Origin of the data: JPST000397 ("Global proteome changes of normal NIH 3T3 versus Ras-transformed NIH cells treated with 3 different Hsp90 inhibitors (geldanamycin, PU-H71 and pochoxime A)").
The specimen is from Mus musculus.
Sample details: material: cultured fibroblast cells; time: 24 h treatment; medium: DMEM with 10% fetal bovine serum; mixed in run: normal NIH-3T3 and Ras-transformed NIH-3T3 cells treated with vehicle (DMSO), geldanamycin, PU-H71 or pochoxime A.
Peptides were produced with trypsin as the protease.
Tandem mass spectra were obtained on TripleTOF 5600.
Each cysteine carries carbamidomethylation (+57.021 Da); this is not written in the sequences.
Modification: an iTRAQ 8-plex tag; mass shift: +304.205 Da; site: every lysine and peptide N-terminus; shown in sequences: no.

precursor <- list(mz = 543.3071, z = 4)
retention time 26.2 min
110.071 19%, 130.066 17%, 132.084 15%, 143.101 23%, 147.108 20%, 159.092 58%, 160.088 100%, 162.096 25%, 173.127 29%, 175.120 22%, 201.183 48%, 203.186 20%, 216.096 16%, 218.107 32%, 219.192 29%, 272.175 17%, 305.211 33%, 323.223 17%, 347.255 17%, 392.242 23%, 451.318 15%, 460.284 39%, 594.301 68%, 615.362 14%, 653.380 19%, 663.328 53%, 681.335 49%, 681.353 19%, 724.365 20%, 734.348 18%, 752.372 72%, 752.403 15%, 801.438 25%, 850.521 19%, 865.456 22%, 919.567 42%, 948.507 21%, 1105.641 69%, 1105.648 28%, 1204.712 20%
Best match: SSDSALTVWGTGKPR
Estimated confidence: confident
Intensity explained: 52%
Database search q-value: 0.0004
Measured neutral mass: 2169.199 Da
Stretches of unproven order: S2-D3, G10-K13
Annotation:
110.071 19% ?, 130.066 17% ?, 132.084 15% ?, 143.101 23% ?, 147.108 20% ?, 159.092 58% imm(W), 160.088 100% ?, 162.096 25% ?, 173.127 29% ?, 175.120 22% y1, 201.183 48% ?, 203.186 20% ?, 216.096 16% internal-GTG, 218.107 32% ?, 219.192 29% ?, 272.175 17% y2, 305.211 33% intact tag, 323.223 17% ?, 347.255 17% ?, 392.242 23% b1, 451.318 15% ?, 460.284 39% y6 2+, 594.301 68% b3, 615.362 14% ?, 653.380 19% y9 2+, 663.328 53% b4-H2O, 681.335 49% b4, 681.353 19% ?, 724.365 20% ?, 734.348 18% ?, 752.372 72% b5, 752.403 15% ?, 801.438 25% ?, 850.521 19% ?, 865.456 22% b6, 919.567 42% y6, 948.507 21% b7-H2O, 1105.641 69% y7, 1105.648 28% ?, 1204.712 20% y8